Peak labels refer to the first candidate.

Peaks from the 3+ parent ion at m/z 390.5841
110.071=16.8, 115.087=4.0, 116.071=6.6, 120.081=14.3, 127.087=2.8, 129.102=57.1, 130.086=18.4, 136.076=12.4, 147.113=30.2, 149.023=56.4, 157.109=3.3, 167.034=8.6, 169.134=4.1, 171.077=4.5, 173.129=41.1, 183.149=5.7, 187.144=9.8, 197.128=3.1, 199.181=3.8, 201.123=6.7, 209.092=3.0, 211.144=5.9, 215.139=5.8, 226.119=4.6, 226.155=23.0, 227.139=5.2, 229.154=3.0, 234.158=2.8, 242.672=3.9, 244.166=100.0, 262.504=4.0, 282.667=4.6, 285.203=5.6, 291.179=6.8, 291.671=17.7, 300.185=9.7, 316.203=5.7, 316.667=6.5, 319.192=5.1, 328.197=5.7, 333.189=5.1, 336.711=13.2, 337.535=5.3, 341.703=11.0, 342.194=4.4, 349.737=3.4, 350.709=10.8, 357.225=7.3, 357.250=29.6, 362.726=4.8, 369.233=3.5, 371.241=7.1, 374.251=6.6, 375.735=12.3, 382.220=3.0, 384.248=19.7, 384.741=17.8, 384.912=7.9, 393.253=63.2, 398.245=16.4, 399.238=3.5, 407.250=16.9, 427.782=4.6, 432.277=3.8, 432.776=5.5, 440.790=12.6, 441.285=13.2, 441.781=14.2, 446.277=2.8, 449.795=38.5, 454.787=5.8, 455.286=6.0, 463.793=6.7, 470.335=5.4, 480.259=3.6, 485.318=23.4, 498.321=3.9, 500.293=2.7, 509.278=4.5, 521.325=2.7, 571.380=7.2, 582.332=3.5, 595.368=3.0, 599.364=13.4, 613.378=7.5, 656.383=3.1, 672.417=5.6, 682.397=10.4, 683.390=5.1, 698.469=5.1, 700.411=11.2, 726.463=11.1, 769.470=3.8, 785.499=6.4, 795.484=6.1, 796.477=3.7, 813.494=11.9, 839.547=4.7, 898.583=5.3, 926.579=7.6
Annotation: {"y1": 147.113, "y2": 244.166, "y3": 357.250, "y4": 470.335, "y5": 571.380, "b2": 201.123, "b3": 357.225, "b4": 485.318, "b5": 599.364, "b5^2+": 300.185, "b6": 700.411, "b6^2+": 350.709, "b7": 813.494, "b7^2+": 407.250, "b8": 926.579, "b8^2+": 463.793, "y1-18": 129.102, "y1-17": 130.086, "y2-18": 226.155, "y2-17": 227.139, "b4-18^2+": 234.158, "b5-17": 582.332, "b5-18^2+": 291.179, "b5-17^2+": 291.671, "b6-18": 682.397, "b6-17": 683.390, "b6-18^2+": 341.703, "b6-17^2+": 342.194, "b7-18": 795.484, "b7-18^2+": 398.245, "b8-18^2+": 454.787, "a2": 173.129, "a6": 672.417, "a7": 785.499, "a8": 898.583, "p-17^3+": 384.912, "LP-28 internal": 183.149, "TI-28 internal": 187.144, "TI-18 internal": 197.128, "LP internal": 211.144, "TI internal": 215.139, "RK internal": 285.203, "RKNT internal": 500.293, "b8-18^2+ iso1": 455.286}
Call: SLRKNTILPK
Confidence: firm
PTMs: none | Elemental formula: C52H96N16O14 | Calculated monoisotopic mass: 1168.7292 Da | Error: +1.1 ppm | Backbone bonds with an ion: 8 of 9 | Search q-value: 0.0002 | From protein: Small ribosomal subunit protein uS14m (MRPS14, O60783) | Residues: 56-65 | Species: Homo sapiens | Order not fixed by the main ion series: S1-L2

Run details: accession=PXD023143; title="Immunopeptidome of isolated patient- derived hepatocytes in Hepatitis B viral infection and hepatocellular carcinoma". Sample organism: Homo sapiens. These peptides were analyzed without prior protease digestion. Tandem mass spectra were obtained on Orbitrap Fusion Lumos by means of HCD fragmentation.